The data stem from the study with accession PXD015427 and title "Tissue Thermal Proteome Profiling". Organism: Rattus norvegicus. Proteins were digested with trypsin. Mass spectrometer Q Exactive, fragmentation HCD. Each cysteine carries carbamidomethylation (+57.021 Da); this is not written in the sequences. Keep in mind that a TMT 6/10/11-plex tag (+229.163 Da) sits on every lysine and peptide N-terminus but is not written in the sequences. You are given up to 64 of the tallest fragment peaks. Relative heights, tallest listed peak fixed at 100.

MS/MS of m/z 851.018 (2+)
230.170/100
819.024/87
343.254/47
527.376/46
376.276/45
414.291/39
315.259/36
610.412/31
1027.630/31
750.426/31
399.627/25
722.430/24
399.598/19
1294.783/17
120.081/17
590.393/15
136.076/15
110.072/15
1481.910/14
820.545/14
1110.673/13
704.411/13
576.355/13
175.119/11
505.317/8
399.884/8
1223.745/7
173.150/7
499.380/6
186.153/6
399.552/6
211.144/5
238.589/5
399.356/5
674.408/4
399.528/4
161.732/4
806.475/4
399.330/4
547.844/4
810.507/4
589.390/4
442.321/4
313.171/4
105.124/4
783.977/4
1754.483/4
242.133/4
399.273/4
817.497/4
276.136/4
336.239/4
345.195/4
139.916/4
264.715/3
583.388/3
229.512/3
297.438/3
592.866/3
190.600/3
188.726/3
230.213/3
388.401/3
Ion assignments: y1 +K (376.276), y2 +E (505.317), y3 +A (576.355), y4 +Q (704.411), y5 +L (817.497), y7 +PL (1027.630), b1 +I (343.254), b2 +A (414.291), b3 +L (527.376), b4 +M[+15.9949] (674.408), y8-CH4SO (1110.673), y10-CH4SO (1294.783), b4-CH4SO (610.412), b6-CH4SO (820.545), a1 (315.259), a3 (499.380), precursor-CH4SO^2 (819.024), tag ion (230.170)
Likeliest peptide: IALM[+15.9949]PLLQAEK - highly likely, 90%
Modifications: oxidation on M4
Chemical formula: C72[13C]8H139N15[15N]2O20S
Theoretical neutral mass: 1700.0312 Da
Intensity explained: 62%
Residues whose order the peaks leave open: P5-L6